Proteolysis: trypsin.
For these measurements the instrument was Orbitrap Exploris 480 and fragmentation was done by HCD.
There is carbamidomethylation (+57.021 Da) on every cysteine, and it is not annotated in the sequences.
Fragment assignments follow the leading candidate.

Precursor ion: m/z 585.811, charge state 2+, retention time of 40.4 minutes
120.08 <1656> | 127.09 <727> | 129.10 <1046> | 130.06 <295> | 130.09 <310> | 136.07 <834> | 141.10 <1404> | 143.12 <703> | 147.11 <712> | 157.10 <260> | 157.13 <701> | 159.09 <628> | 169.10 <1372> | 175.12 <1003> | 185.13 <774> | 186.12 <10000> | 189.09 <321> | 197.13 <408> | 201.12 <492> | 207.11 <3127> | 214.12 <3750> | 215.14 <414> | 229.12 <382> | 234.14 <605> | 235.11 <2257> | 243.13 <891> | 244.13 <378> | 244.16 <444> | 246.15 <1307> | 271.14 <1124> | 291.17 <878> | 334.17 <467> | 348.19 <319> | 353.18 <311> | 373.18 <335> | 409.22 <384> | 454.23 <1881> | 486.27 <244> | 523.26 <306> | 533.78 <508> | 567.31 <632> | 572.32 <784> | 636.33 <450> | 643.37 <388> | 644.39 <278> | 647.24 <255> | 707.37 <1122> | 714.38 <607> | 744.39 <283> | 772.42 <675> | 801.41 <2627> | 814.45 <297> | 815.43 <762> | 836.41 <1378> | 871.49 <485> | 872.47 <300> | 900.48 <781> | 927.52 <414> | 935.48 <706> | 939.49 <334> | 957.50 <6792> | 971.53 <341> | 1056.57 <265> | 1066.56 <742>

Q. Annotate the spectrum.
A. 186.12 a2, 957.50 y9, 214.12 b2, 207.11 internal-SF-CO, 801.41 y7, 235.11 internal-SF, 454.23 y4, 120.08 F immonium, 271.14 b3, 129.10 y1-H2O, 291.17 y3, 136.07 Y immonium, 900.48 y8, 147.11 y1, 567.31 y5, 714.38 y6, 234.14 y2, 334.17 internal-VSF, 244.13 internal-GVS, 939.49 y9-H2O, 348.19 internal-SFI, 353.18 b4-NH3, 130.09 y1-NH3, 1056.57 y10, 157.10 internal-VG

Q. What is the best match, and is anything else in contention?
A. NVGVSFIYGSK
Estimated probability: 99%
Lower-ranked matches: none

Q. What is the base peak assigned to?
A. That's a2 at m/z 186.12, in other words the first 2 residues (NV), charge 1+, minus CO.

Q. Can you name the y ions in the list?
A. y1, y2, y3, y4, y5, y6, y7, y8, y9 and y10.

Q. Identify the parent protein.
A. Abhydrolase domain-containing protein lid-1 (lid-1, O02218), residues 282 to 292.